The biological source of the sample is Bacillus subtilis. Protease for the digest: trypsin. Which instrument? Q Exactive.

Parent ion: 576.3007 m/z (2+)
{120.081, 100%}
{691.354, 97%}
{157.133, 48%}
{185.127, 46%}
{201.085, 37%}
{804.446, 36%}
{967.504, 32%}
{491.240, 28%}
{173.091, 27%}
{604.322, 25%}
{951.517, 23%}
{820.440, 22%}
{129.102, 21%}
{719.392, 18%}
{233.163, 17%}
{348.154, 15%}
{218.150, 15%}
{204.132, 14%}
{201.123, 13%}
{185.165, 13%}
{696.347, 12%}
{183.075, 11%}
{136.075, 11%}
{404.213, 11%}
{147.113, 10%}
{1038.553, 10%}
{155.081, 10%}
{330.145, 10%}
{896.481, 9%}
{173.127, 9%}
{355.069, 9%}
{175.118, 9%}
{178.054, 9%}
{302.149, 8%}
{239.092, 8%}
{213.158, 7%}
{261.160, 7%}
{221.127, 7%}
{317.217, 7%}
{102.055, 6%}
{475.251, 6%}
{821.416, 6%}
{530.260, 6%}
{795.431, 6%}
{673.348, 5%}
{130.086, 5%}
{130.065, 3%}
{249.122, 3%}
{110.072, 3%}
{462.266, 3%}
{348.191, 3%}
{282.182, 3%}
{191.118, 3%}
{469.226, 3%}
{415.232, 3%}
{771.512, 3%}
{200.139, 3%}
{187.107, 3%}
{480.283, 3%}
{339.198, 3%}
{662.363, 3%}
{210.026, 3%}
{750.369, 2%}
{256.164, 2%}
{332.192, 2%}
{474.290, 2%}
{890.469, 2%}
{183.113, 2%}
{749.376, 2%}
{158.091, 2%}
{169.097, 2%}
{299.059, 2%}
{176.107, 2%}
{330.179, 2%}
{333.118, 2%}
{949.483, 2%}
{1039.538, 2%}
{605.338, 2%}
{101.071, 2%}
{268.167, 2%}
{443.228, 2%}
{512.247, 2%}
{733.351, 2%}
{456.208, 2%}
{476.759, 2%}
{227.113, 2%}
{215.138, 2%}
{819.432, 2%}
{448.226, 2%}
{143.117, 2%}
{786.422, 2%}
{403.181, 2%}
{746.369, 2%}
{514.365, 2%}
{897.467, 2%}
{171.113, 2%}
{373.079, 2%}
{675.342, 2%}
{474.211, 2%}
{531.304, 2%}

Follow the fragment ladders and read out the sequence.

Neutral mass 1150.587 Da (precursor m/z 576.3007, 2+).

y-ion series, C-terminus onward, starting at 19.018 (water plus a proton):
y1 147.113: +128.095 = K
y2 218.150: +71.037 = A
y? 404.213: +186.063 = a gap consistent with W, or A + D, or E + G
y? 491.240: +87.027 = S
y? 604.322: +113.082 = L/I
y? 691.354: +87.032 = S
y? 804.446: +113.092 = L/I
y? 951.517: +147.071 = F
Difference between MH+ and the last y ion: 200.08 = a gap consistent with A + E

Starting from a proton (1.007), the b series reads from the N-terminus:
b2 201.085: +200.078 = a gap consistent with A + E
b3 348.154: +147.069 = F

Sequence with mass gaps: [200.078 Da]FLSLS[186.063 Da]AK. I and L are not distinguished.

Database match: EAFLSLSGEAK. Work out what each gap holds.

200.078 Da is EA, whose residues add up to 200.080.
186.063 Da is GE, whose residues add up to 186.064.
The peptide's calculated mass is 1150.587 Da.

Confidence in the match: 99%
Fragment ions: 102.055 = a1; 120.081 = imm. F; 129.102 = y1-18; 130.086 = y1-17; 147.113 = y1; 173.091 = a2; 183.075 = b2-18; 200.139 = y2-18; 201.085 = b2; 201.123 = y2-17; 218.150 = y2; 233.163 = internal-FL-28; 261.160 = internal-FL; 330.145 = b3-18; 330.179 = internal-FLS-18; 348.154 = b3; 348.191 = internal-FLS; 404.213 = y4; 443.228 = b4-18; 474.211 = y5-17; 491.240 = y5; 530.260 = b5-18; 604.322 = y6; 673.348 = y7-18; 691.354 = y7; 786.422 = y8-18; 804.446 = y8; 951.517 = y9
Likely interfering peptide: ALATVSEYLGK/2 at m/z 576.32, with 185.127 = b2; 204.132 = y2; 256.164 = b3; 317.217 = y3; 480.283 = y4; 967.504 = y9